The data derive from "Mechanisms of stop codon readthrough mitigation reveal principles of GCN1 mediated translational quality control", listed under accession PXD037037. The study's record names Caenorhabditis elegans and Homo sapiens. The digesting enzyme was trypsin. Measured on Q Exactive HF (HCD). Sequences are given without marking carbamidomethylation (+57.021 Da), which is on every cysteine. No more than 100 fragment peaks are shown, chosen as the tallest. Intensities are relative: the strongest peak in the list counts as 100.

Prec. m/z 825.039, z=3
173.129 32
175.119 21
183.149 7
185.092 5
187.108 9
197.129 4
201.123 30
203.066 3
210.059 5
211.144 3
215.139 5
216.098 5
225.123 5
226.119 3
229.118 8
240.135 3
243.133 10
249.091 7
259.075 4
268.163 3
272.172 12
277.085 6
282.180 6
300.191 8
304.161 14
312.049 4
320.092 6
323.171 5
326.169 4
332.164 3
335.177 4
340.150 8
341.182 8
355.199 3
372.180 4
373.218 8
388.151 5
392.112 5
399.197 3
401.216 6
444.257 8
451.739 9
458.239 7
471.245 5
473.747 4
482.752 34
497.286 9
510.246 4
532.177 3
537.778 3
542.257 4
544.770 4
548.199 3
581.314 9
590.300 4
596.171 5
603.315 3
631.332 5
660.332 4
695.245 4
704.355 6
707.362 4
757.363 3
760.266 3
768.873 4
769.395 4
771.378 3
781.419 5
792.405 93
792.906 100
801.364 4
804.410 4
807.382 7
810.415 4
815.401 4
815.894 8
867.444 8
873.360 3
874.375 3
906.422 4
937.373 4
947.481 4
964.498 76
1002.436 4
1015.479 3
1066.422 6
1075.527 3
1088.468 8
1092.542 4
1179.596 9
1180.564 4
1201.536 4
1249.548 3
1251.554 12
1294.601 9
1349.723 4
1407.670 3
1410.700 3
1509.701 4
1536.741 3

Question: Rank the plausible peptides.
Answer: {"M[Oxidation]EDGM[Oxidation]VEIELDSQPGTQHATPR": 0.99}

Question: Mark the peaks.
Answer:
  175.119 y(1)
  201.123 internal VE-CO
  203.066 internal DS
  215.139 internal EI-CO
  216.098 internal SQ
  225.123 internal EI-H2O
  226.119 internal QP
  229.118 internal VE
  243.133 internal EI
  249.091 a(2)
  259.075 b(2)-H2O
  272.172 y(2)
  277.085 b(2)
  320.092 internal DGM[Oxidation]
  372.180 internal EIE
  373.218 y(3)
  392.112 b(3)
  444.257 y(4)
  471.245 internal VEIE
  473.747 y(9)-H2O(2+)
  482.752 y(9)(2+)
  537.778 y(10)-H2O(2+)
  581.314 y(5)
  590.300 y(11)(2+)
  596.171 b(5)
  695.245 b(6)
  704.355 y(13)(2+)
  768.873 y(14)(2+)
  792.405 y(7)-H2O
  810.415 y(7)
  867.444 y(8)
  873.360 b(8)-CH4SO
  937.373 b(8)
  947.481 y(9)-NH3
  964.498 y(9)
  1066.422 b(9)
  1075.527 y(10)-NH3
  1092.542 y(10)
  1179.596 y(11)
  1294.601 y(12)
  1536.741 y(14)

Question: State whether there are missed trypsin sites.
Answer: No missed sites.